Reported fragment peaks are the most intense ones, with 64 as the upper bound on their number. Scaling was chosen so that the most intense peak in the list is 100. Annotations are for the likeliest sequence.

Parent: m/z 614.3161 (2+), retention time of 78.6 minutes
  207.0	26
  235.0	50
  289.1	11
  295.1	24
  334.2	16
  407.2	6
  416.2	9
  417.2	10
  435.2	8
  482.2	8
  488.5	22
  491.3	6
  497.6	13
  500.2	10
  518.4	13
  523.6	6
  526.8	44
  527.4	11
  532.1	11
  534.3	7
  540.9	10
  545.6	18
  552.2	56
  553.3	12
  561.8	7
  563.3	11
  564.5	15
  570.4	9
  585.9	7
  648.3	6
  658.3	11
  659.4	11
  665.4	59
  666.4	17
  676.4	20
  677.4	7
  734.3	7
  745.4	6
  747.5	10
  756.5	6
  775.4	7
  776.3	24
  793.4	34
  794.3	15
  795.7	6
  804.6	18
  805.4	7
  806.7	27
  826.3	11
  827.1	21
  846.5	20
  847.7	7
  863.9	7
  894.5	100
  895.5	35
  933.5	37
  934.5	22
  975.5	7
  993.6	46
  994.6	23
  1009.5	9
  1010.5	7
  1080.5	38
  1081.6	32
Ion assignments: 295.1 [y2 +FE], 552.2 [y4 +KE], 665.4 [y5 +L], 793.4 [y6 +Q], 894.5 [y7 +T], 993.6 [y8 +V], 235.0 [b2 +YA], 334.2 [b3 +V], 435.2 [b4 +T], 563.3 [b5 +Q], 676.4 [b6 +L], 804.6 [b7 +K], 933.5 [b8 +E], 1080.5 [b9 +F], 540.9 [b9++], 534.3 [y4-H2O], 775.4 [y6-H2O], 776.3 [y6-NH3], 975.5 [y8-H2O], 417.2 [b4-H2O], 658.3 [b6-H2O], 207.0 [a2], 407.2 [a4], 553.3 [y4 isotope], 666.4 [y5 isotope], 677.4 [b6 isotope], 794.3 [y6 isotope], 805.4 [b7 isotope], 895.5 [y7 isotope], 934.5 [b8 isotope], 994.6 [y8 isotope], 1081.6 [b9 isotope]
Leading candidate: YAVTQLKEFE
Confidence: 0.99
Competing matches: nothing close
Matched intensity: 68%
Backbone bonds with an ion: 8 of 9
Source protein: Heat shock protein 90 homolog (swo1, P41887)
Protein positions: 503-512
Measured neutral mass: 1226.618 Da
Residues whose order the peaks leave open: Y1-A2

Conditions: Sampled organism(s): Schizosaccharomyces pombe OY26. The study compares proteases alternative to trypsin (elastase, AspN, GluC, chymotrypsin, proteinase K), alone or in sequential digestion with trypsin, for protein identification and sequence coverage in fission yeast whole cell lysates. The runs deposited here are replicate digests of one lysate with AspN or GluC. Conditions of this sample: strain: oy26; material: whole cell lysate; extract: in-gel digest with GluC. Cleavage enzyme: Glu-C. Precursors were fragmented using CID; instrument: LTQ Orbitrap Elite. Fragments were measured at unit resolution, so match them within 0.5 m/z.